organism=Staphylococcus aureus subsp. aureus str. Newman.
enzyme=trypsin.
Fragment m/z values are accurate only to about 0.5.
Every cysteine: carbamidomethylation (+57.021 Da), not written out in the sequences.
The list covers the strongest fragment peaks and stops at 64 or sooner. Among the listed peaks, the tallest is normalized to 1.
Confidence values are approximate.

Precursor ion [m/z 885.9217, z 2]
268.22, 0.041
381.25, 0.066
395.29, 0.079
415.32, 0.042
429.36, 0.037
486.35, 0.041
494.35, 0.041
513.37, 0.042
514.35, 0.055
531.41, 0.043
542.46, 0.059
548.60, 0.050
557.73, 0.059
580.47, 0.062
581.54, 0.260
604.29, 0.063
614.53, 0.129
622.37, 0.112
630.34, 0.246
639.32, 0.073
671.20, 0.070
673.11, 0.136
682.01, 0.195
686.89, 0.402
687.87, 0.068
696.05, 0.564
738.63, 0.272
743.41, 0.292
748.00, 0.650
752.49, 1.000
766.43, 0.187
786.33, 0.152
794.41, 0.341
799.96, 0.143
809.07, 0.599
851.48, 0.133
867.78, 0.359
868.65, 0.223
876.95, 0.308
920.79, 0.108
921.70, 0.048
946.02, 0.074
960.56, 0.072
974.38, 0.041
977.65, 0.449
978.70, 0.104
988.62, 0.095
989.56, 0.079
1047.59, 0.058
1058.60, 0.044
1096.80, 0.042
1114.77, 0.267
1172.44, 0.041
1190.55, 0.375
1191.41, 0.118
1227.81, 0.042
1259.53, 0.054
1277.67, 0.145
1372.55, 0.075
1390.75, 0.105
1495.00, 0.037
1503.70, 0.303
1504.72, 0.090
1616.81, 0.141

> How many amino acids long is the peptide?
Number of residues: 15.

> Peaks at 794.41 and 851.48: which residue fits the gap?
Gap 57.07: glycine (G), residue mass 57.02.

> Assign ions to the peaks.
268.22 -> y2 | 581.54 -> y5 | 920.79 -> y8 | 977.65 -> y9 | 1114.77 -> y10 | 748.00 -> y13(2+) | 794.41 -> b6 | 851.48 -> b7 | 988.62 -> b8 | 1190.55 -> b10 | 1390.75 -> b12 | 696.05 -> b12(2+) | 1503.70 -> b13 | 752.49 -> b13(2+) | 1616.81 -> b14 | 809.07 -> b14(2+) | 1096.80 -> y10-18 | 639.32 -> b5-18 | 1172.44 -> b10-18 | 1259.53 -> b11-18 | 1372.55 -> b12-18 | 743.41 -> b13-18(2+) | 799.96 -> b14-18(2+) | 766.43 -> a6 | 1047.59 -> a9 | 630.34 -> b11-18(2+) or y11-18(2+) | 1277.67 -> y11 or b11 | 876.95 -> prec-18(2+) | 921.70 -> y8 isotope | 978.70 -> y9 isotope | 1191.41 -> b10 isotope | 1504.72 -> b13 isotope

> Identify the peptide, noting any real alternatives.
FEGCYHGHSDSLLIK(+8) (99%)

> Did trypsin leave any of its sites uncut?
Zero missed sites.

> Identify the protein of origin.
Glutamate-1-semialdehyde 2,1-aminomutase 1 (hemL1, A6QHK1), residues 140 to 154.

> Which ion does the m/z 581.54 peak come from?
At m/z 581.54: y5, corresponding to the last 5 residues (SLLIK), charge 1+.